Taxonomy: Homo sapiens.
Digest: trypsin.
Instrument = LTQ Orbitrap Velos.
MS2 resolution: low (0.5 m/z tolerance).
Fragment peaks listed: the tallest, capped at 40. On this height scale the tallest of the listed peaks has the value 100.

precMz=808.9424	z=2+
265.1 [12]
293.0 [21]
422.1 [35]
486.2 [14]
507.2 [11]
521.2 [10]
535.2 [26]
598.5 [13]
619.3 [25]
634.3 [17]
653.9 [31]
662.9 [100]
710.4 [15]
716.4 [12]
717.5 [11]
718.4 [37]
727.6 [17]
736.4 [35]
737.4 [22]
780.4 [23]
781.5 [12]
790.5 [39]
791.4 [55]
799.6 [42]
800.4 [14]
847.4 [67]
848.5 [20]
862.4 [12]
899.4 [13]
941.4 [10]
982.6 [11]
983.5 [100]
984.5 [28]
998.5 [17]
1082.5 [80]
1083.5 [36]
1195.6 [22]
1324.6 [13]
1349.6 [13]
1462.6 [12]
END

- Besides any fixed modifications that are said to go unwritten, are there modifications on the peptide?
  Yes. To report: a heavy SILAC label on K6 and a heavy SILAC label on K13.

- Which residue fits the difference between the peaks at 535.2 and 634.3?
  They sit 99.1 apart, and that matches valine (V) (residue mass 99.1).

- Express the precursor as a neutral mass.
  That works out to 1615.870 Da: (m/z − 1.00728) × 2.

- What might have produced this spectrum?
  1. YEEIVK(+8.01)EVSTYIK(+8.01) 0.99

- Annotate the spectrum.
  - 265.1: a2
- 293.0: b2
- 422.1: b3
- 507.2: a4
- 535.2: b4
- 598.5: y10²⁺
- 619.3: y5
- 634.3: b5
- 653.9: y11-H2O²⁺
- 662.9: y11²⁺
- 718.4: y6
- 727.6: y12²⁺
- 799.6: precursor-H2O²⁺
- 847.4: y7
- 848.5: y7 iso1
- 899.4: b7
- 983.5: y8
- 984.5: y8 iso1
- 998.5: b8
- 1082.5: y9
- 1083.5: y9 iso1
- 1195.6: y10
- 1324.6: y11
- 1349.6: b11
- 1462.6: b12

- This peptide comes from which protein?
  Elongation factor 1-alpha 1 (EEF1A1, P68104), residues 167 to 179 (not unique: other genes encoding it, 1).

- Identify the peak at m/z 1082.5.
  The ion y9 accounts for m/z 1082.5: the last 9 residues (VKEVSTYIK), charge 1+.